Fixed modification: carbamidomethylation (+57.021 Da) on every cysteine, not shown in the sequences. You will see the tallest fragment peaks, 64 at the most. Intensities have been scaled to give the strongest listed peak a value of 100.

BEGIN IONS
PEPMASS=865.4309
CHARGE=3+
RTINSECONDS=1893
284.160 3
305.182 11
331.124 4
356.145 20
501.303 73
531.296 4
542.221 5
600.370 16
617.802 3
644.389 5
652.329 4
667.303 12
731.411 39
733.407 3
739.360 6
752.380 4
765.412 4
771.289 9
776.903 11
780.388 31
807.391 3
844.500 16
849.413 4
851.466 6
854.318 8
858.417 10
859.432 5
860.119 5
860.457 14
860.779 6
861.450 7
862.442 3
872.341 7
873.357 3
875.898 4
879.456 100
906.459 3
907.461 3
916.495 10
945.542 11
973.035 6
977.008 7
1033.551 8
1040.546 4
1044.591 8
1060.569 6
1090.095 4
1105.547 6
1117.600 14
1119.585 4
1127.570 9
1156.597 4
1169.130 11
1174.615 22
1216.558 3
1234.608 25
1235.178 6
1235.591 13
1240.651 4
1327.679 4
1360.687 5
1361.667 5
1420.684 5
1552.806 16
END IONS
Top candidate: DLATHELVPEEWGGDTIMVPVSAK
Assignment confidence: 0.99
Mods: none
Formula: C115H180N28O38S
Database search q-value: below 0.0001
Organism: Myxococcus xanthus
Peak labels:
  305.182 y3
  501.303 y5
  600.370 y6
  731.411 y7
  844.500 y8
  945.542 y9
  1060.569 y10
  1117.600 y11
  1174.615 y12
  1360.687 y13
  858.417 y16++
  667.303 b6
  780.388 b7
  879.456 b8
  1105.547 b10
  1234.608 b11
  617.802 b11++
  1420.684 b12
  739.360 b13++
  875.898 b16++
  1156.597 y12-H2O
  849.413 y16-H2O++
  861.450 b8-H2O
  851.466 a8
  859.432 p-H2O+++
  284.160 int. PVS
  331.124 int. GGDT
  356.145 int. PEE
  542.221 int. PEEW
Probable co-eluting peptide: KMSALLGNTKPGASLSFQLYQDVK (3+, m/z 866.13): b5 531.296, y5 652.329, y6 765.412, b9 916.495, y8 1040.546, b10 1044.591, y9 1127.570, y10 1240.651, y11 1327.679, y14 1552.806

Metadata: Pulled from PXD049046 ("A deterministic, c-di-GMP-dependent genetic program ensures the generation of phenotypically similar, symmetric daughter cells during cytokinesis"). Derived from Myxococcus xanthus. Conditions of this sample: material: cells; treatment: biotin 100 µM and cephalexin 35 µg/ml; time: 4 h; medium: 1% CTT liquid medium; extract: streptavidin enrichment of biotinylated proteins, on-bead tryptic digest. The proteins were cleaved with trypsin. Spectra were acquired by HCD fragmentation; the instrument was Orbitrap Exploris 480.